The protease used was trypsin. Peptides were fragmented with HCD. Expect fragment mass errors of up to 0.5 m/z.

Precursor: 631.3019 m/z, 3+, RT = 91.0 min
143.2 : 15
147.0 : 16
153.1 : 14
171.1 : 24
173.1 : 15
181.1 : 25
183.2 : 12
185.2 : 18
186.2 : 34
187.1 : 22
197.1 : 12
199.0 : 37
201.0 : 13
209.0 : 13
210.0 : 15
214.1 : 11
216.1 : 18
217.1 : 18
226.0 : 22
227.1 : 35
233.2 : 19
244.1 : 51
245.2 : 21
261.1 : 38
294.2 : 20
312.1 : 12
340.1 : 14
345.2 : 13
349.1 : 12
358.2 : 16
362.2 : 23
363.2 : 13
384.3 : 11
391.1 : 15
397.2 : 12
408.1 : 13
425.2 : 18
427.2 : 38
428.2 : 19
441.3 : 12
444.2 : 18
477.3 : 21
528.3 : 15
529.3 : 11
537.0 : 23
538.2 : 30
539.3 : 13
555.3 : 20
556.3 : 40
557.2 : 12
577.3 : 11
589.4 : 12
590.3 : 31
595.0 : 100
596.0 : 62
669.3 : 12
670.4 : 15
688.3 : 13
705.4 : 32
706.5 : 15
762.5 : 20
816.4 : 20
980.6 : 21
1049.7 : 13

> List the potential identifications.
DQPTIDEIFQDLDTNK [0.99]

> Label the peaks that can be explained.
147.0 (y1+) | 216.1 (a2+) | 227.1 (b2-NH3+) | 244.1 (b2+) | 261.1 (y2+) | 345.2 (y3-NH3+) | 362.2 (y3+) | 425.2 (b4-NH3+) | 477.3 (y4+) | 555.3 (b5+) | 590.3 (y5+) | 669.3 (y11++) | 670.4 (b6+) | 688.3 (y6-NH3+) | 705.4 (y6+) | 706.5 (y6+ isotope) | 980.6 (y8+)

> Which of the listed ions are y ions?
y1, y2, y3, y4, y5, y6, y8 and y11.

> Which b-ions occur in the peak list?
b2, b5 and b6.